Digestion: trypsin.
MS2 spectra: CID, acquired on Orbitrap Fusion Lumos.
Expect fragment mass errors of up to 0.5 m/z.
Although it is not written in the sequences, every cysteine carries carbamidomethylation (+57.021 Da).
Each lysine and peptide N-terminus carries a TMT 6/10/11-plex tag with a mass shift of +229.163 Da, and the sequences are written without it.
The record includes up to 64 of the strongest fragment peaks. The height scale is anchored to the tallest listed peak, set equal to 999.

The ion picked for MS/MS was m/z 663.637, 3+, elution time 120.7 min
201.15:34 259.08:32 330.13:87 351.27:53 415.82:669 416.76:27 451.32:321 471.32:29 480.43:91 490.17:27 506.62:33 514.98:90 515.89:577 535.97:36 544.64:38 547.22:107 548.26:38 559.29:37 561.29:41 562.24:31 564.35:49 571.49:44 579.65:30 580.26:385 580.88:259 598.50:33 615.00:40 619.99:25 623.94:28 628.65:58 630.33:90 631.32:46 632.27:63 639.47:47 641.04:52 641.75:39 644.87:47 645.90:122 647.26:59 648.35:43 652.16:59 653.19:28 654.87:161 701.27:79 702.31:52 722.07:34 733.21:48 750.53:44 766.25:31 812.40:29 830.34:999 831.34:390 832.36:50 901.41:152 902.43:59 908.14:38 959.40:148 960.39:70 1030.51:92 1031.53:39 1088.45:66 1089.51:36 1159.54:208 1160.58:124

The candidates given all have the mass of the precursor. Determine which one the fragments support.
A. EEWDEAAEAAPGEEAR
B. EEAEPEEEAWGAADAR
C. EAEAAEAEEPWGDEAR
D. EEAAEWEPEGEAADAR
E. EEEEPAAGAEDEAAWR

C; EAEAAEAEEPWGDEAR. Matched b and y ions stand at 3 for A, 1 for B, 17 for C, 3 for D and 1 for E.

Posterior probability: 99%
Fragment matches:
- y4, 490.17
- y5, 547.22
- y6, 733.21
- y8, 959.40
- y8^2+, 480.43
- y9, 1088.45
- y9^2+, 544.64
- y11^2+, 644.87
- b3, 559.29
- b4, 630.33
- b5, 701.27
- b7, 901.41
- b7^2+, 451.32
- b8, 1030.51
- b8^2+, 515.89
- y7^2+ or b6^2+, 415.82
- y10^2+ or b9^2+, 580.26
- y7 or b6, 830.34
- b9 or y10, 1159.54
- y5 13C, 548.26
- b4 13C, 631.32
- b7 13C, 902.43
- y8 13C, 960.39
- b8 13C, 1031.53
- y9 13C, 1089.51